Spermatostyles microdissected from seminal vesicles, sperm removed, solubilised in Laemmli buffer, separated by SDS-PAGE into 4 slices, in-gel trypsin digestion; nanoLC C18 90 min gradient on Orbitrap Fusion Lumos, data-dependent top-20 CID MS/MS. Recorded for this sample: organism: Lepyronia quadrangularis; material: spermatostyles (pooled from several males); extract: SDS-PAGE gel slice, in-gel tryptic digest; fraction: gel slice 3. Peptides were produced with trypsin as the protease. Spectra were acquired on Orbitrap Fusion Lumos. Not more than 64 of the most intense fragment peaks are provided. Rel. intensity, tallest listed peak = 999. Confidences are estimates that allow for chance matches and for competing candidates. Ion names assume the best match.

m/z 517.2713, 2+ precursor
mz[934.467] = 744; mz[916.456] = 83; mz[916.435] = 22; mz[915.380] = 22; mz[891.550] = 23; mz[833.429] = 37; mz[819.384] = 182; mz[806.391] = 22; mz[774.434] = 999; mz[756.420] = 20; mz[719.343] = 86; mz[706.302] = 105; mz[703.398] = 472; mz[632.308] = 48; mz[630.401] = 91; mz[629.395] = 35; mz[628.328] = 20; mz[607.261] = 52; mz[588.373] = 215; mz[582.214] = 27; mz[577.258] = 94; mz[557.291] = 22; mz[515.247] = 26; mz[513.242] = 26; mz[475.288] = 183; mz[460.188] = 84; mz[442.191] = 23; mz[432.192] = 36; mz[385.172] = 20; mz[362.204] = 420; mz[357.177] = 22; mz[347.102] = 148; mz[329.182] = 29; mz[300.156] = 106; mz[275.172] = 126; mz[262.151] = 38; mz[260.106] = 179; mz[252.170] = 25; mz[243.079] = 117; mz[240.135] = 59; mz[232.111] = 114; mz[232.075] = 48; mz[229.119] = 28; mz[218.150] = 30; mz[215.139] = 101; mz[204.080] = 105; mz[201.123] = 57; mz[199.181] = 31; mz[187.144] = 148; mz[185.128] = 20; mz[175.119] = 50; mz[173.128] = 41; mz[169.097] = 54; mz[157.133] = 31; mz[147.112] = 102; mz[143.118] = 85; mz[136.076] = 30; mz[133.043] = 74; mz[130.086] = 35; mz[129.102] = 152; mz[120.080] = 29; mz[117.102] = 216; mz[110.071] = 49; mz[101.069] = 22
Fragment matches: 147.112 = y(1), 218.150 = y(2), 275.172 = y(3), 362.204 = y(4), 475.288 = y(5), 588.373 = y(6), 703.398 = y(7), 774.434 = y(8), 934.467 = y(9), 260.106 = b(2), 129.102 = y(1)-18, 130.086 = y(1)-17, 201.123 = y(2)-17, 756.420 = y(8)-18, 916.456 = y(9)-18, 232.111 = a(2), 204.080 = int. C(+57.02)A-28, 229.119 = int. DL, 232.075 = int. C(+57.02)A, 300.156 = int. ADL, 329.182 = int. ISGA, 347.102 = int. C(+57.02)AD, 460.188 = int. C(+57.02)ADL, 133.043 = immonium C(cam)
Proposed peptides: {"VC(+57.02)ADLISGAK": "99%"}
Modified residues: carbamidomethylation on C2 | Molecular formula: C43H76N12O15S | Monoisotopic mass: 1032.5274 Da | Precursor error: +0.6 ppm | Explained intensity: 68% | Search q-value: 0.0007 | From protein: Small ribosomal subunit protein uS10 (g.7230, A0A1B6F6B8) | Location: 36-45 | Observed mass: 1032.528 Da